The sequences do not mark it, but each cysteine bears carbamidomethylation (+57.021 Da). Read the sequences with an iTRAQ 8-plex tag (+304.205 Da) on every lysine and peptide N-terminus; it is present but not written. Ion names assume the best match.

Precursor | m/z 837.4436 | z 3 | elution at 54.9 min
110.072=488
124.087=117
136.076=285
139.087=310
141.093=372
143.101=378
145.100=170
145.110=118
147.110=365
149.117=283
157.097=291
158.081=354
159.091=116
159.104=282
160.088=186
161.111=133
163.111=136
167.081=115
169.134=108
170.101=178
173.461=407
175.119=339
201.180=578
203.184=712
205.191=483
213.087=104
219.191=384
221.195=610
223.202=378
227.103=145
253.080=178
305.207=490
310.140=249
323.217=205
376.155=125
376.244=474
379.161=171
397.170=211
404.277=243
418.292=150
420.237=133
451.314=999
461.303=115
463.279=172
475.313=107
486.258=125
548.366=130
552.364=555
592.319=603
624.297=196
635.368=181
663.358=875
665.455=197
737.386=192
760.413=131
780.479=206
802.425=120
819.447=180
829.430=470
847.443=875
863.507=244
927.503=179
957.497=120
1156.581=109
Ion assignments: 451.314 [y1] | 552.364 [y2] | 665.455 [y3] | 780.479 [y4] | 927.503 [y5] | 376.244 [b1] | 463.279 [b2] | 592.319 [b3] | 663.358 [b4] | 760.413 [b5] | 847.443 [b6] | 1156.581 [b9] | 863.507 [y5-64] | 829.430 [b6-18] | 635.368 [a4] | 819.447 [a6] | 310.140 [int(PPD)] | 376.155 [int(IM(+15.99)D)] | 397.170 [int(SPPD)] | 624.297 [int(PPDSLN)]
ID: ASEAPSPPDSLNIM(+15.99)DITK - 0.99
Modifications: oxidation on M14
Formula: C94[13C]14H180N26[15N]2O37S
Monoisotopic mass: 2509.3195 Da
Precursor mass error: -4.2 ppm
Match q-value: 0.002
Measured neutral mass: 2509.309 Da
Order not fixed by the main ion series: P7-D9, S10-I13

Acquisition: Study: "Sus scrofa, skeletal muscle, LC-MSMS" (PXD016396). Sample organism: Sus scrofa domesticus. Proteolysis was carried out with trypsin. Instrument = Orbitrap Fusion; fragmentation = HCD.